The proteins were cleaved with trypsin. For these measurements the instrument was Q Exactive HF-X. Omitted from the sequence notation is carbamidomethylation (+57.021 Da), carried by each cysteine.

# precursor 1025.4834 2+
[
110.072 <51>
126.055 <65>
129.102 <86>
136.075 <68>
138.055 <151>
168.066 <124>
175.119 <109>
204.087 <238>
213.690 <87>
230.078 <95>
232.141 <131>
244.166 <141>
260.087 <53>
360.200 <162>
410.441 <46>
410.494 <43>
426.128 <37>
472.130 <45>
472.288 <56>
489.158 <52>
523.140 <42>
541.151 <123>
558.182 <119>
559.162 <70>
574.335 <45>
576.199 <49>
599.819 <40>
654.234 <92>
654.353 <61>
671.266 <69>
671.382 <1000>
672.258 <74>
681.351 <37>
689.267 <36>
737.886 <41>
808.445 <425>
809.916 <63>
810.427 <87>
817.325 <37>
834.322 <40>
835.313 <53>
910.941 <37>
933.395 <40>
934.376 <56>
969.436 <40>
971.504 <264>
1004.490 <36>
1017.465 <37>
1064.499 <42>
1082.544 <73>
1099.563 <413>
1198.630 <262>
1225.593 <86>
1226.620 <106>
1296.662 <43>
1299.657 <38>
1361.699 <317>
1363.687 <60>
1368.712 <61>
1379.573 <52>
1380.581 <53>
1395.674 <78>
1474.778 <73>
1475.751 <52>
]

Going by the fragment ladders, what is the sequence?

Neutral mass 2048.952 Da (precursor m/z 1025.4834, 2+).

From the C-terminus, the y series, with water plus one proton (19.018) as its origin:
y1 175.119: +156.101 = R
y2 232.141: +57.022 = G
y3 360.200: +128.059 = Q
y5 574.335: +214.135 = a gap that fits L/I + T (order open)
y6 671.382: +97.047 = P
y7 808.445: +137.063 = H
y8 971.504: +163.059 = Y
y9 1099.563: +128.059 = Q
y10 1198.630: +99.067 = V
y11 1361.699: +163.069 = Y
y12 1474.778: +113.079 = L/I
Gap between the last y ion and the whole peptide (MH+): 575.18 = a gap (residues unknown)

b ions, from the N-terminus, starting at a proton (1.007):
b2 230.078: +229.071 = a gap that fits D + N (order open)
b(n) 489.158: +259.080 = a gap that fits C(+57.02) + V, or M + Q (order open)
b(n) 576.199: +87.041 = S
b(n) 689.267: +113.068 = L/I
b(n) 1379.573: +690.306 = a gap (residues unknown)

Reading, N- to C-terminus: [gap 229.071][gap 259.080]SLYVQYHP[gap 214.135]QGR (unresolved stretches are given as masses). Any L could be I.

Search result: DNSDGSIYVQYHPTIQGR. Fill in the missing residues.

229.071: DN, 229.070 by calculation
259.080: SDG, 259.080 by calculation
214.135: TI, 214.132 by calculation
The whole peptide comes to 2048.955 Da, against 2048.952 measured.

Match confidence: 99%
Peaks accounted for:
H immonium: 110.072
Y immonium: 136.075
y1: 175.119
b2: 230.078
y2: 232.141
internal-SDG: 260.087
y3: 360.200
b5-NH3: 472.130
b5: 489.158
b6-H2O: 558.182
b6-NH3: 559.162
y5: 574.335
b6: 576.199
y10 2+: 599.819
y6-NH3: 654.353
b7-H2O: 671.266
y6: 671.382
b7-NH3: 672.258
y11 2+: 681.351
b7: 689.267
y12 2+: 737.886
y7: 808.445
y14 2+: 809.916
b8-H2O: 834.322
b8-NH3: 835.313
y16 2+: 910.941
b9-H2O: 933.395
b9-NH3: 934.376
y8: 971.504
y9-NH3: 1082.544
y9: 1099.563
y10: 1198.630
y11: 1361.699
b12: 1379.573
b12 M+1: 1380.581
y12: 1474.778